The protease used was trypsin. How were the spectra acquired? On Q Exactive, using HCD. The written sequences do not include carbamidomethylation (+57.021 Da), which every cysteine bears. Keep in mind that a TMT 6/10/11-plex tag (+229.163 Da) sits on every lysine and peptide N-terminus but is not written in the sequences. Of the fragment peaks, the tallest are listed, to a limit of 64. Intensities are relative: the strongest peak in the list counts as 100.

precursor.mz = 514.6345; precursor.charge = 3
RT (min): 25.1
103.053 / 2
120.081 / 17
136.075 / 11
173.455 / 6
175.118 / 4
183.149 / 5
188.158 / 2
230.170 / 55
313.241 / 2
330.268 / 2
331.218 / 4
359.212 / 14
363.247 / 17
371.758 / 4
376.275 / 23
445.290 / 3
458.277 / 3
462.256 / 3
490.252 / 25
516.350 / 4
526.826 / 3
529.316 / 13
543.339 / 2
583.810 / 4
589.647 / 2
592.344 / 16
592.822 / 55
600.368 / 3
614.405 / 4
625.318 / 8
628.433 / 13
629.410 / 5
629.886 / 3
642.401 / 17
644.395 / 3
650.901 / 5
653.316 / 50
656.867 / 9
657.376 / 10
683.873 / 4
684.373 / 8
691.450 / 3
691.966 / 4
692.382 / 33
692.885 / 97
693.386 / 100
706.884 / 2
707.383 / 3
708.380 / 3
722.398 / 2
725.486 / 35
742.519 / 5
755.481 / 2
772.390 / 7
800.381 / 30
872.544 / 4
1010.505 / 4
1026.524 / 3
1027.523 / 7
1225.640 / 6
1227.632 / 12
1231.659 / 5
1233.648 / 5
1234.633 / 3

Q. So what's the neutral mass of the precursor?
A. (m/z − 1.00728) × 3 = 1540.882 Da.

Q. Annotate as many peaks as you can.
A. immonium F (120.081); immonium Y (136.075); whole tag (230.170); a1 (331.218); b1 (359.212); y4-17(2+) (363.247); y4(2+) (371.758); y1 (376.275); y5(2+) (445.290); a2 (462.256); b2 (490.252); y6(2+) (526.826); b7(2+) (583.810); y7(2+) (592.344); a3 (625.318); y3-17 (628.433); b3 (653.316); y4-17 (725.486); y4 (742.519); a4 (772.390); b4 (800.381); y5-17 (872.544); b6 (1010.505)

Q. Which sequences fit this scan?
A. EMYFPIRK
Posterior probability: 99%

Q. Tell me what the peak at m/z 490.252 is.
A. At m/z 490.252: b2, corresponding to the first 2 residues (EM), charge 1+.

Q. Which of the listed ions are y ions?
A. y1, y4, y5, y6 and y7.

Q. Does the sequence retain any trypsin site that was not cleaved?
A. 1 missed: after R7.

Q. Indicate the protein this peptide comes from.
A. Large ribosomal subunit protein uL29z (RPL35A, Q9SF53), residues 111 to 118 (other genes whose proteins hold it: 1).